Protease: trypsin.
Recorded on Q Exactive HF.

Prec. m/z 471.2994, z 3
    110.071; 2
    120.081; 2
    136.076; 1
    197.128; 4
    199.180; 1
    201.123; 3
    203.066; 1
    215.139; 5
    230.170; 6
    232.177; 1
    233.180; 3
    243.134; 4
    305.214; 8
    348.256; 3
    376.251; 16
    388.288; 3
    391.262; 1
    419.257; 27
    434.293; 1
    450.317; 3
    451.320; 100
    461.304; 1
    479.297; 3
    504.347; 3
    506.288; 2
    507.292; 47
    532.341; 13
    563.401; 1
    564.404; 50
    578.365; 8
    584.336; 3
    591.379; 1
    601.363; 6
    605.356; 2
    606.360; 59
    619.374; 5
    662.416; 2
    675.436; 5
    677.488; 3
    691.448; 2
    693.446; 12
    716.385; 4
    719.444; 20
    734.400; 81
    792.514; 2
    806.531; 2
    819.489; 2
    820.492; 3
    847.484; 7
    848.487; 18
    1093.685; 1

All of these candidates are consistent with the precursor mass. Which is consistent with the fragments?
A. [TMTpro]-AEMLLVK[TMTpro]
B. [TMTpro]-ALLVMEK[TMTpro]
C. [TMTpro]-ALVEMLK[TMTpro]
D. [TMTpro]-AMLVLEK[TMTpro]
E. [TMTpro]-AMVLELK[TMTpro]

E, [TMTpro]-AMVLELK[TMTpro]. Matched ions (b and y): 2 for A, 2 for B, 4 for C, 6 for D and 9 for E.

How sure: near certain
Fragment assignments: 215.139: int LE-CO, 243.134: int LE, 305.214: intact tag, 348.256: a1, 376.251: b1, 434.293: y1-NH3, 451.320: y1, 479.297: a2, 507.292: b2, 564.404: y2, 578.365: a3, 606.360: b3, 675.436: y3-H2O, 691.448: a4, 693.446: y3, 719.444: b4, 806.531: y4, 820.492: a5, 848.487: b5